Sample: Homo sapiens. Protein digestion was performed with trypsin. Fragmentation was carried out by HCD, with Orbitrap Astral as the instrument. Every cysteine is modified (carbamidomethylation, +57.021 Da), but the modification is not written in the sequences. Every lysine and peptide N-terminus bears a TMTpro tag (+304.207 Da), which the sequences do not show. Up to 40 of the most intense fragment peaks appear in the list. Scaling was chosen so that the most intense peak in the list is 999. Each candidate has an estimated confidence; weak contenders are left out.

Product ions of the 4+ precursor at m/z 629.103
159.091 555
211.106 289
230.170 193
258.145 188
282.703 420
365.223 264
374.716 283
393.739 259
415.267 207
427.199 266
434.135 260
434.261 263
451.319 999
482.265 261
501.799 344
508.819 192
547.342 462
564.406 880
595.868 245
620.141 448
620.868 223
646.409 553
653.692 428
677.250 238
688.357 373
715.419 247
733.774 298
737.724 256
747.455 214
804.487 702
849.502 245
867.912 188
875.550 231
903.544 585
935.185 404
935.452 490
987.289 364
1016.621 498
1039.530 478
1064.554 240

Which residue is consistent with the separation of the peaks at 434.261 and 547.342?
The match is leucine or isoleucine (L/I): gap 113.081, residue mass 113.084.

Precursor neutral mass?
Applying (m/z − 1.00728) × 4 yields 2512.383 Da.

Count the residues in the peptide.
It contains 17 residues.

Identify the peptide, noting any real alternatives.
#1 ELVTGVLWNLSSCDALK (prob. 99%)

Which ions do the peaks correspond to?
  159.091 immonium W
  258.145 internal VTG
  282.703 y2^2
  434.135 internal SCDA
  434.261 b1
  451.319 y1
  547.342 b2
  564.406 y2
  646.409 b3
  747.455 b4
  804.487 b5
  875.550 a6
  903.544 b6
  1016.621 b7

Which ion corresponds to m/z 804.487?
Assignment for m/z 804.487: b5, i.e. the first 5 residues (ELVTG), charge 1+.

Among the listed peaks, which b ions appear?
b1, b2, b3, b4, b5, b6 and b7.

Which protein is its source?
Catenin delta-2 (CTNND2, Q9UQB3), residues 655 to 671.